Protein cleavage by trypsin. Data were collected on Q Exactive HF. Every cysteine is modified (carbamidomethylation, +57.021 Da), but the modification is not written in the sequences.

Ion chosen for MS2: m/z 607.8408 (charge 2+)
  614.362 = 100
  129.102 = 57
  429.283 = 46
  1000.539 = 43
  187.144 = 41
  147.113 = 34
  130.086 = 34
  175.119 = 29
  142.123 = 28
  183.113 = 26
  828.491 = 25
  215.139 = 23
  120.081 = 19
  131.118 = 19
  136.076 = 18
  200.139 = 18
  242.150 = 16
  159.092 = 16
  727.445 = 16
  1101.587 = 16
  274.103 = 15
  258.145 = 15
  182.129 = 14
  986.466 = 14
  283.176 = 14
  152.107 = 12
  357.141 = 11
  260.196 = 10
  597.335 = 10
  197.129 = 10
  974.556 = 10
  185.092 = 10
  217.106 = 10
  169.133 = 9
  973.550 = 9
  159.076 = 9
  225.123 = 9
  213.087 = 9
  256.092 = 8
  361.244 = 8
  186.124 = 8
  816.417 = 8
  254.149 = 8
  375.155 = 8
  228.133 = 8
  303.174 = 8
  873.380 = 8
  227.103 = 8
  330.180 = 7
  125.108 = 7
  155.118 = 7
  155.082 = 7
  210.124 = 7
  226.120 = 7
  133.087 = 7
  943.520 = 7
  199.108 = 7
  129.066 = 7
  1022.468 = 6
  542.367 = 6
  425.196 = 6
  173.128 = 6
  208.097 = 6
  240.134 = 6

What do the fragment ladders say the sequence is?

The precursor is at m/z 607.8408, its charge is 2+, and its neutral mass is 1213.667 Da.

y series, read from the C-terminus, starting from water plus a proton (19.018):
y1 175.119: +156.101 = R
y2 303.174: +128.055 = Q
y ion 614.362: +311.188 = a gap, not read here
y ion 727.445: +113.083 = L/I
y ion 828.491: +101.046 = T
y ion 943.520: +115.029 = D
y ion 1000.539: +57.019 = G
y ion 1101.587: +101.048 = T
From the final y ion to the whole peptide (MH+): 113.09 = L/I

So far the sequence reads LTGDTL[311.188 Da]QR, with masses in place of the unread parts. L stands for leucine or isoleucine, which have the same mass.

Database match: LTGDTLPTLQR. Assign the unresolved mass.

The gap of 311.188 is PTL, calculated 311.185.
Its calculated mass is 1213.667 Da, and the precursor gives 1213.667.

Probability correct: 0.99
Peak assignments:
m/z 175.12: y1
m/z 187.14: a2
m/z 197.13: b2-H2O
m/z 215.14: b2
m/z 254.15: b3-H2O
m/z 256.09: internal-TGD-H2O
m/z 274.10: internal-TGD
m/z 303.17: y2
m/z 597.34: y5-NH3
m/z 614.36: y5
m/z 727.45: y6
m/z 828.49: y7
m/z 943.52: y8
m/z 1000.54: y9
m/z 1101.59: y10